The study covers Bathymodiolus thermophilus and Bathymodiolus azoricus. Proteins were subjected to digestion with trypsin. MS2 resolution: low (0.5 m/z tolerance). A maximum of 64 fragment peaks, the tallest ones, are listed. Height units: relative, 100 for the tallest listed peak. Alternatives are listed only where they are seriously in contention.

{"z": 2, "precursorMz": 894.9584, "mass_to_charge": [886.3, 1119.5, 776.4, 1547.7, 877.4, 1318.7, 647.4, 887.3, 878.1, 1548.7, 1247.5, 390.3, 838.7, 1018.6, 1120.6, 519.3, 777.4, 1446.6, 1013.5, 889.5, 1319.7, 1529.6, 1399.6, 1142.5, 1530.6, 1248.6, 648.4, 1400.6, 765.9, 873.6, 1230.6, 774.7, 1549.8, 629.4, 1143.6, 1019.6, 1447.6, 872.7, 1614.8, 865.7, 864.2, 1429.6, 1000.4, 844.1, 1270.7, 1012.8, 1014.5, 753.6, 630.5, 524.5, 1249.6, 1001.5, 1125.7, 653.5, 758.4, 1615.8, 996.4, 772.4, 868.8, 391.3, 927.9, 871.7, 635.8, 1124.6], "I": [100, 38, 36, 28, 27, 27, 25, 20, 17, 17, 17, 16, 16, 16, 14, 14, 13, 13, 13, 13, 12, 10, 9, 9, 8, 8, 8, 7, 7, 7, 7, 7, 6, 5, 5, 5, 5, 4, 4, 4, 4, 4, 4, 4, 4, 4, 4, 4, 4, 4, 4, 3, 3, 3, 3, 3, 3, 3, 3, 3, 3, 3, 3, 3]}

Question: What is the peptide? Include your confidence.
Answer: IKTQAQTEIEQESQR
Confidence: 0.99

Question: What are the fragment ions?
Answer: 390.3 is y3, 391.3 is y3 isotope, 519.3 is y4, 524.5 is b5-H2O, 629.4 is y5-H2O, 647.4 is y5, 648.4 is y5 isotope, 653.5 is b6-NH3, 753.6 is b7-H2O, 758.4 is y6-H2O, 776.4 is y6, 777.4 is y6 isotope, 838.7 is y14²⁺, 886.3 is prec-H2O²⁺, 889.5 is y7, 1000.4 is y8-H2O, 1013.5 is b9, 1014.5 is b9 isotope, 1018.6 is y8, 1019.6 is y8 isotope, 1119.5 is y9, 1120.6 is y9 isotope, 1124.6 is b10-H2O, 1125.7 is b10-NH3, 1142.5 is b10, 1143.6 is b10 isotope, 1230.6 is y10-NH3, 1247.5 is y10, 1248.6 is y10 isotope, 1270.7 is b11, 1318.7 is y11, 1319.7 is y11 isotope, 1399.6 is b12, 1400.6 is b12 isotope, 1446.6 is y12, 1447.6 is y12 isotope, 1529.6 is y13-H2O, 1530.6 is y13-H2O isotope, 1547.7 is y13, 1548.7 is y13 isotope, 1614.8 is b14, 1615.8 is b14 isotope

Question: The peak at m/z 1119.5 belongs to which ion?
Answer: At m/z 1119.5 the ion is y9, which denotes the last 9 residues (TEIEQESQR), charge 1+.

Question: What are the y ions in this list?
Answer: y3, y4, y5, y6, y7, y8, y9, y10, y11, y12, y13 and y14.

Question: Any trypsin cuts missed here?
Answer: Count: 1. Location: after K2.

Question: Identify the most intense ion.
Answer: The peak at m/z 886.3 is prec-H2O²⁺: the whole peptide after loss of water.